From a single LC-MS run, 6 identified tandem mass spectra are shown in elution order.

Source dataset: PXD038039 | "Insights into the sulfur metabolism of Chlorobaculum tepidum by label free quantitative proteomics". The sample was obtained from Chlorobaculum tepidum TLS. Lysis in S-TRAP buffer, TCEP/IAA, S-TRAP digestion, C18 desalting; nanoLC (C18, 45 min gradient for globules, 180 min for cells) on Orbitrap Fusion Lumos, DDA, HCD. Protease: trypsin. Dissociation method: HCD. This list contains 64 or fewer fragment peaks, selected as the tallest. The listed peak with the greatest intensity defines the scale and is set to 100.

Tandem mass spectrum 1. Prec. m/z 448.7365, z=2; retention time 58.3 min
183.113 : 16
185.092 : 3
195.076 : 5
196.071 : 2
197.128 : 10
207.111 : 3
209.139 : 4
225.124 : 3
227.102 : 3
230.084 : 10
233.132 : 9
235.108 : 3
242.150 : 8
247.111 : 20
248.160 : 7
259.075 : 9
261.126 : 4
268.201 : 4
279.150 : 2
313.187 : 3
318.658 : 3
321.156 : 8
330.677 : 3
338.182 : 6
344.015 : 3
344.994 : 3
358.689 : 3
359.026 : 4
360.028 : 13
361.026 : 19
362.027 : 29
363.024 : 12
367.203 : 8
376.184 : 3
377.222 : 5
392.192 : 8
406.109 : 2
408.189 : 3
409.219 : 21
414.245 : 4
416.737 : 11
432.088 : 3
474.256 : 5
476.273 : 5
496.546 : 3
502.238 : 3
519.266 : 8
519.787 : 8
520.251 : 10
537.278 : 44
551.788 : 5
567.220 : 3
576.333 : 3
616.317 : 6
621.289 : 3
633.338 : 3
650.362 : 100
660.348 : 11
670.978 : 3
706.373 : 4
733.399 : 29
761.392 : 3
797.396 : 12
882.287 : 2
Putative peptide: VM[Oxidation]IQAYR (99%)
Modified residues: oxidation on M2
Error: -0.1 ppm
Bond coverage: 5 of 6
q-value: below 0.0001
From protein: 4-hydroxy-3-methylbut-2-en-1-yl diphosphate synthase (flavodoxin) (ispG, Q8KG23)
Organism: Chlorobaculum tepidum
What each peak is:
183.113 : 16 <b2-CH4SO>
185.092 : 3 <none>
195.076 : 5 <none>
196.071 : 2 <none>
197.128 : 10 <none>
207.111 : 3 <AY-CO internal>
209.139 : 4 <none>
225.124 : 3 <none>
227.102 : 3 <none>
230.084 : 10 <none>
233.132 : 9 <M[Oxidation]I-CO internal>
235.108 : 3 <AY internal>
242.150 : 8 <IQ internal>
247.111 : 20 <b2>
248.160 : 7 <none>
259.075 : 9 <none>
261.126 : 4 <M[Oxidation]I internal>
268.201 : 4 <none>
279.150 : 2 <none>
313.187 : 3 <IQA internal>
318.658 : 3 <none>
321.156 : 8 <y2-NH3>
330.677 : 3 <none>
338.182 : 6 <y2>
344.015 : 3 <none>
344.994 : 3 <none>
358.689 : 3 <none>
359.026 : 4 <none>
360.028 : 13 <none>
361.026 : 19 <none>
362.027 : 29 <none>
363.024 : 12 <none>
367.203 : 8 <none>
376.184 : 3 <none>
377.222 : 5 <none>
392.192 : 8 <y3-NH3>
406.109 : 2 <none>
408.189 : 3 <none>
409.219 : 21 <y3>
414.245 : 4 <none>
416.737 : 11 <precursor-CH4SO++>
432.088 : 3 <none>
474.256 : 5 <none>
476.273 : 5 <none>
496.546 : 3 <none>
502.238 : 3 <none>
519.266 : 8 <y4-H2O>
519.787 : 8 <none>
520.251 : 10 <y4-NH3>
537.278 : 44 <y4>
551.788 : 5 <none>
567.220 : 3 <none>
576.333 : 3 <none>
616.317 : 6 <none>
621.289 : 3 <none>
633.338 : 3 <y5-NH3>
650.362 : 100 <y5>
660.348 : 11 <none>
670.978 : 3 <none>
706.373 : 4 <none>
733.399 : 29 <y6-CH4SO>
761.392 : 3 <none>
797.396 : 12 <y6>
882.287 : 2 <none>

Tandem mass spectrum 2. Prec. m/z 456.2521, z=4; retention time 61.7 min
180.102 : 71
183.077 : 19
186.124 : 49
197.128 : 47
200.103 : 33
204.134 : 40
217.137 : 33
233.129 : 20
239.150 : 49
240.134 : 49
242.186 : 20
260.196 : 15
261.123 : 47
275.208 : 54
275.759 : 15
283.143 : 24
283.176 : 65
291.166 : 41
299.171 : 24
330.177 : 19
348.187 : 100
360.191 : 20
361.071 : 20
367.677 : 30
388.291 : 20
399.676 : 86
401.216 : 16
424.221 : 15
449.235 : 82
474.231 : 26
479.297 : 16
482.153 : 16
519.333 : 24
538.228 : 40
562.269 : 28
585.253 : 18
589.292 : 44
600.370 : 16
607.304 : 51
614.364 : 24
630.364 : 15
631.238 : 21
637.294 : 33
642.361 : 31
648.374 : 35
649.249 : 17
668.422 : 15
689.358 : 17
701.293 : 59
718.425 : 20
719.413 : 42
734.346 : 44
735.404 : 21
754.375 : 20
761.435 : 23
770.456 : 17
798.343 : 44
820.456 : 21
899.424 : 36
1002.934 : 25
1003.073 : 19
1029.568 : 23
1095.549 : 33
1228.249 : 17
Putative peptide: VAQKPGKPVYFGTTGSGK (90%)
Modified residues: none
Error: +0.4 ppm
Bond coverage: 7 of 17
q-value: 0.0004
From protein: Molybdopterin molybdenumtransferase (moeA, Q8KCT1)
Organism: Chlorobaculum tepidum
What each peak is:
180.102 : 71 <none>
183.077 : 19 <none>
186.124 : 49 <y2-H2O>
197.128 : 47 <none>
200.103 : 33 <none>
204.134 : 40 <y2>
217.137 : 33 <none>
233.129 : 20 <none>
239.150 : 49 <none>
240.134 : 49 <none>
242.186 : 20 <none>
260.196 : 15 <none>
261.123 : 47 <none>
275.208 : 54 <none>
275.759 : 15 <none>
283.143 : 24 <none>
283.176 : 65 <KPG internal>
291.166 : 41 <y3>
299.171 : 24 <b3>
330.177 : 19 <y4-H2O>
348.187 : 100 <y4>
360.191 : 20 <PVY internal>
361.071 : 20 <none>
367.677 : 30 <none>
388.291 : 20 <none>
399.676 : 86 <none>
401.216 : 16 <none>
424.221 : 15 <none>
449.235 : 82 <y5>
474.231 : 26 <none>
479.297 : 16 <PGKPV internal>
482.153 : 16 <none>
519.333 : 24 <none>
538.228 : 40 <none>
562.269 : 28 <none>
585.253 : 18 <none>
589.292 : 44 <y7-H2O>
600.370 : 16 <none>
607.304 : 51 <y7>
614.364 : 24 <none>
630.364 : 15 <none>
631.238 : 21 <none>
637.294 : 33 <none>
642.361 : 31 <PGKPVY internal>
648.374 : 35 <none>
649.249 : 17 <none>
668.422 : 15 <none>
689.358 : 17 <y14-H2O++>
701.293 : 59 <none>
718.425 : 20 <none>
719.413 : 42 <none>
734.346 : 44 <none>
735.404 : 21 <none>
754.375 : 20 <y8>
761.435 : 23 <none>
770.456 : 17 <none>
798.343 : 44 <none>
820.456 : 21 <none>
899.424 : 36 <y9-H2O>
1002.934 : 25 <none>
1003.073 : 19 <none>
1029.568 : 23 <none>
1095.549 : 33 <y11-H2O>
1228.249 : 17 <none>

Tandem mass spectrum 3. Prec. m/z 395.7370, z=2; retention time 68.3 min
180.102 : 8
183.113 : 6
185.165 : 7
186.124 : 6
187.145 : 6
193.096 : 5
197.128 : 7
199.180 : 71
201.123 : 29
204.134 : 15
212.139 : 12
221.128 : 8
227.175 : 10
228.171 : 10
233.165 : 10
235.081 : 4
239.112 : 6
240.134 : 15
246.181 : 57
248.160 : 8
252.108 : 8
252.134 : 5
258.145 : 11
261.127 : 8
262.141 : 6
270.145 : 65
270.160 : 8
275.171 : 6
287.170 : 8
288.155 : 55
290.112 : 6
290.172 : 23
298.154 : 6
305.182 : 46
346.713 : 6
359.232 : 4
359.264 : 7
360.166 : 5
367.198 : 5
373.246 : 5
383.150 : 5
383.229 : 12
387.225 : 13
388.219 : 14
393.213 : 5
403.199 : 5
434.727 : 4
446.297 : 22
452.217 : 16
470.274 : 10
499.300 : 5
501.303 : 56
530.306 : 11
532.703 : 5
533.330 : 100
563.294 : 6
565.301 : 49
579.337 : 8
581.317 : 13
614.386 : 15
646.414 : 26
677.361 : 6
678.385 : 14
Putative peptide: GSISSIVK (99%)
Modified residues: none
Error: -0.2 ppm
Bond coverage: 5 of 7
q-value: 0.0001
From protein: Molybdenum-pterin-binding protein (CT1765, Q8KBM1)
Organism: Chlorobaculum tepidum
What each peak is:
180.102 : 8 <none>
183.113 : 6 <none>
185.165 : 7 <none>
186.124 : 6 <none>
187.145 : 6 <none>
193.096 : 5 <none>
197.128 : 7 <none>
199.180 : 71 <none>
201.123 : 29 <none>
204.134 : 15 <none>
212.139 : 12 <none>
221.128 : 8 <none>
227.175 : 10 <none>
228.171 : 10 <y2-H2O>
233.165 : 10 <none>
235.081 : 4 <none>
239.112 : 6 <none>
240.134 : 15 <b3-H2O>
246.181 : 57 <y2>
248.160 : 8 <none>
252.108 : 8 <none>
252.134 : 5 <none>
258.145 : 11 <b3>
261.127 : 8 <none>
262.141 : 6 <none>
270.145 : 65 <SIS-H2O internal>
270.160 : 8 <none>
275.171 : 6 <none>
287.170 : 8 <none>
288.155 : 55 <SIS internal>
290.112 : 6 <none>
290.172 : 23 <none>
298.154 : 6 <none>
305.182 : 46 <none>
346.713 : 6 <none>
359.232 : 4 <none>
359.264 : 7 <y3>
360.166 : 5 <none>
367.198 : 5 <none>
373.246 : 5 <none>
383.150 : 5 <none>
383.229 : 12 <none>
387.225 : 13 <precursor-NH3++>
388.219 : 14 <none>
393.213 : 5 <none>
403.199 : 5 <none>
434.727 : 4 <none>
446.297 : 22 <y4>
452.217 : 16 <none>
470.274 : 10 <none>
499.300 : 5 <none>
501.303 : 56 <none>
530.306 : 11 <none>
532.703 : 5 <none>
533.330 : 100 <y5>
563.294 : 6 <none>
565.301 : 49 <none>
579.337 : 8 <none>
581.317 : 13 <none>
614.386 : 15 <none>
646.414 : 26 <y6>
677.361 : 6 <none>
678.385 : 14 <none>
Probably co-isolated: LILM[Oxidation]TGK (2+), giving 204.134 -> y2, 227.175 -> b2, 305.182 -> y3, 452.217 -> y4, 565.301 -> y5, 678.385 -> y6

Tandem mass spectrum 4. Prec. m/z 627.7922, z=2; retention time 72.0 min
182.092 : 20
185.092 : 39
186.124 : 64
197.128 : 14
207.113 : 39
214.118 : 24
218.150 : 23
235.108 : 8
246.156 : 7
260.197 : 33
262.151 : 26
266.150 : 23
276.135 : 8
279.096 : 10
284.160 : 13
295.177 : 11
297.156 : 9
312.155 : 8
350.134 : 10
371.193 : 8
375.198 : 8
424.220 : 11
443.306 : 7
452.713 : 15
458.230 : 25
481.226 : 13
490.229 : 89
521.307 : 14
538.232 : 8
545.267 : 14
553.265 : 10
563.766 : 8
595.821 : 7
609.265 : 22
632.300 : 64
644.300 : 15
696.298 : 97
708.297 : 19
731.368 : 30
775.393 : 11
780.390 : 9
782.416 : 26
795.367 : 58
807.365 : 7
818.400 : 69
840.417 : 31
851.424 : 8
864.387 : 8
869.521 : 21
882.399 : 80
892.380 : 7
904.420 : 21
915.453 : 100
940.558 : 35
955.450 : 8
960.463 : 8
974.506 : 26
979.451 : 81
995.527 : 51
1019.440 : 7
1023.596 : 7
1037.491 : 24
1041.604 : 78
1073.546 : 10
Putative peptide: AGFPSVSAM[Oxidation]ESR (99%)
Modified residues: oxidation on M9
Error: -0.9 ppm
Bond coverage: 9 of 11
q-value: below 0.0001
From protein: Peptidyl-prolyl cis-trans isomerase SurA (surA, Q8KAA2)
Organism: Chlorobaculum tepidum
What each peak is:
182.092 : 20 <none>
185.092 : 39 <none>
186.124 : 64 <none>
197.128 : 14 <none>
207.113 : 39 <none>
214.118 : 24 <none>
218.150 : 23 <none>
235.108 : 8 <none>
246.156 : 7 <none>
260.197 : 33 <none>
262.151 : 26 <y2>
266.150 : 23 <PSV-H2O internal>
276.135 : 8 <b3>
279.096 : 10 <none>
284.160 : 13 <PSV internal>
295.177 : 11 <none>
297.156 : 9 <none>
312.155 : 8 <none>
350.134 : 10 <none>
371.193 : 8 <PSVS internal>
375.198 : 8 <none>
424.220 : 11 <none>
443.306 : 7 <none>
452.713 : 15 <none>
458.230 : 25 <y9-CH4SO++>
481.226 : 13 <y9-H2O++>
490.229 : 89 <y9++>
521.307 : 14 <none>
538.232 : 8 <y4>
545.267 : 14 <y5-CH4SO>
553.265 : 10 <none>
563.766 : 8 <y10++>
595.821 : 7 <none>
609.265 : 22 <y5>
632.300 : 64 <y6-CH4SO>
644.300 : 15 <none>
696.298 : 97 <y6>
708.297 : 19 <none>
731.368 : 30 <y7-CH4SO>
775.393 : 11 <none>
780.390 : 9 <none>
782.416 : 26 <none>
795.367 : 58 <y7>
807.365 : 7 <none>
818.400 : 69 <y8-CH4SO>
840.417 : 31 <none>
851.424 : 8 <none>
864.387 : 8 <b9>
869.521 : 21 <none>
882.399 : 80 <y8>
892.380 : 7 <none>
904.420 : 21 <none>
915.453 : 100 <y9-CH4SO>
940.558 : 35 <none>
955.450 : 8 <none>
960.463 : 8 <none>
974.506 : 26 <none>
979.451 : 81 <y9>
995.527 : 51 <none>
1019.440 : 7 <none>
1023.596 : 7 <none>
1037.491 : 24 <none>
1041.604 : 78 <none>
1073.546 : 10 <none>

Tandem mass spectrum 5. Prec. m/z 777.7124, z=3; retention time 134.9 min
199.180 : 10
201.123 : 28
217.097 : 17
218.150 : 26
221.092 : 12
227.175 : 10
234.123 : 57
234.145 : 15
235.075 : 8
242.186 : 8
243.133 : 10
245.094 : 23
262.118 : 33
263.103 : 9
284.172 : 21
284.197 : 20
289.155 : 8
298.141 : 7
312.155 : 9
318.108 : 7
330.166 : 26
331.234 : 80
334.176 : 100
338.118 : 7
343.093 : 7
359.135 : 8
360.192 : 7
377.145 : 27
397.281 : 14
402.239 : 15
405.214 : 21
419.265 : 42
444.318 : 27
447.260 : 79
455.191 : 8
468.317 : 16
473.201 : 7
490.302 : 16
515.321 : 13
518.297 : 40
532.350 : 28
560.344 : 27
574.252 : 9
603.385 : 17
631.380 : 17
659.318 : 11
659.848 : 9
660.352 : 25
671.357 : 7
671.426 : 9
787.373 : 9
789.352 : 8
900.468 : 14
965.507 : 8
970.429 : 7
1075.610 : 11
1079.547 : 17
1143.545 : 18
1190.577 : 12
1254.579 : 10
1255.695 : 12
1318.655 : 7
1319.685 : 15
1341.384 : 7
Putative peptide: NFDLSIELQQNELQDM[Oxidation]IHK (90%)
Modified residues: oxidation on M16
Error: -2.5 ppm
Bond coverage: 7 of 18
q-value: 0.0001
From protein: Beta sliding clamp (dnaN, Q8KGG7)
Organism: Chlorobaculum tepidum
What each peak is:
199.180 : 10 <none>
201.123 : 28 <none>
217.097 : 17 <none>
218.150 : 26 <none>
221.092 : 12 <none>
227.175 : 10 <none>
234.123 : 57 <a2>
234.145 : 15 <none>
235.075 : 8 <none>
242.186 : 8 <none>
243.133 : 10 <none>
245.094 : 23 <b2-NH3>
262.118 : 33 <b2>
263.103 : 9 <none>
284.172 : 21 <y2>
284.197 : 20 <none>
289.155 : 8 <none>
298.141 : 7 <none>
312.155 : 9 <none>
318.108 : 7 <none>
330.166 : 26 <y5++>
331.234 : 80 <none>
334.176 : 100 <none>
338.118 : 7 <none>
343.093 : 7 <none>
359.135 : 8 <b3-H2O>
360.192 : 7 <none>
377.145 : 27 <b3>
397.281 : 14 <none>
402.239 : 15 <none>
405.214 : 21 <none>
419.265 : 42 <none>
444.318 : 27 <none>
447.260 : 79 <none>
455.191 : 8 <none>
468.317 : 16 <none>
473.201 : 7 <b4-NH3>
490.302 : 16 <none>
515.321 : 13 <none>
518.297 : 40 <none>
532.350 : 28 <none>
560.344 : 27 <none>
574.252 : 9 <none>
603.385 : 17 <none>
631.380 : 17 <none>
659.318 : 11 <y5>
659.848 : 9 <none>
660.352 : 25 <none>
671.357 : 7 <none>
671.426 : 9 <none>
787.373 : 9 <y6>
789.352 : 8 <none>
900.468 : 14 <y7>
965.507 : 8 <y8-CH4SO>
970.429 : 7 <none>
1075.610 : 11 <none>
1079.547 : 17 <y9-CH4SO>
1143.545 : 18 <y9>
1190.577 : 12 <none>
1254.579 : 10 <y10-NH3>
1255.695 : 12 <none>
1318.655 : 7 <none>
1319.685 : 15 <none>
1341.384 : 7 <none>

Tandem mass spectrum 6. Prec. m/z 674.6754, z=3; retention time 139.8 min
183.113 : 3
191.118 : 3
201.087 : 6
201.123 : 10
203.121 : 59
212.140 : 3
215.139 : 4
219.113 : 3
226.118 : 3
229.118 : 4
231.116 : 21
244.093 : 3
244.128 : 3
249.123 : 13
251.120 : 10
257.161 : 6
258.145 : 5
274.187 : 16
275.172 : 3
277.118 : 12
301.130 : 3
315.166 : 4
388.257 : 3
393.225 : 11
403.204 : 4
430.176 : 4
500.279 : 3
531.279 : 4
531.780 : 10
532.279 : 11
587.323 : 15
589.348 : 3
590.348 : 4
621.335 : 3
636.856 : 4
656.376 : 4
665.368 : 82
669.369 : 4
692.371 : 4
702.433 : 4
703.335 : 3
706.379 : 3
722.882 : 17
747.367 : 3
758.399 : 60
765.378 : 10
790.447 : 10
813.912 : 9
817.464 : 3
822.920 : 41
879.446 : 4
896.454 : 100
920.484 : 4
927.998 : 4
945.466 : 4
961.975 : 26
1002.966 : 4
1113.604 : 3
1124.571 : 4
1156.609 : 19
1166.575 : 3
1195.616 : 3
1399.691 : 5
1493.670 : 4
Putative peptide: VMFEADGVPREVAVEAFR (99%)
Modified residues: none
Error: +0.2 ppm
Bond coverage: 12 of 17
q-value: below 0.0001
From protein: Large ribosomal subunit protein uL16 (rplP, Q8KAH9)
Organism: Chlorobaculum tepidum
What each peak is:
183.113 : 3 <none>
191.118 : 3 <AF-CO internal>
201.087 : 6 <EA internal>
201.123 : 10 <EV-CO internal>
203.121 : 59 <a2>
212.140 : 3 <none>
215.139 : 4 <none>
219.113 : 3 <AF internal>
226.118 : 3 <none>
229.118 : 4 <EV internal>
231.116 : 21 <b2>
244.093 : 3 <ADG internal>
244.128 : 3 <none>
249.123 : 13 <FE-CO internal>
251.120 : 10 <none>
257.161 : 6 <none>
258.145 : 5 <none>
274.187 : 16 <none>
275.172 : 3 <none>
277.118 : 12 <FE internal>
301.130 : 3 <none>
315.166 : 4 <none>
388.257 : 3 <none>
393.225 : 11 <y3>
403.204 : 4 <none>
430.176 : 4 <none>
500.279 : 3 <none>
531.279 : 4 <none>
531.780 : 10 <none>
532.279 : 11 <none>
587.323 : 15 <y10++>
589.348 : 3 <none>
590.348 : 4 <none>
621.335 : 3 <y5>
636.856 : 4 <y11++>
656.376 : 4 <none>
665.368 : 82 <y12++>
669.369 : 4 <none>
692.371 : 4 <y6>
702.433 : 4 <none>
703.335 : 3 <none>
706.379 : 3 <none>
722.882 : 17 <y13++>
747.367 : 3 <none>
758.399 : 60 <y14++>
765.378 : 10 <none>
790.447 : 10 <none>
813.912 : 9 <y15-H2O++>
817.464 : 3 <none>
822.920 : 41 <y15++>
879.446 : 4 <none>
896.454 : 100 <y16++>
920.484 : 4 <y8>
927.998 : 4 <none>
945.466 : 4 <none>
961.975 : 26 <y17++>
1002.966 : 4 <none>
1113.604 : 3 <none>
1124.571 : 4 <none>
1156.609 : 19 <y10-NH3>
1166.575 : 3 <none>
1195.616 : 3 <none>
1399.691 : 5 <none>
1493.670 : 4 <none>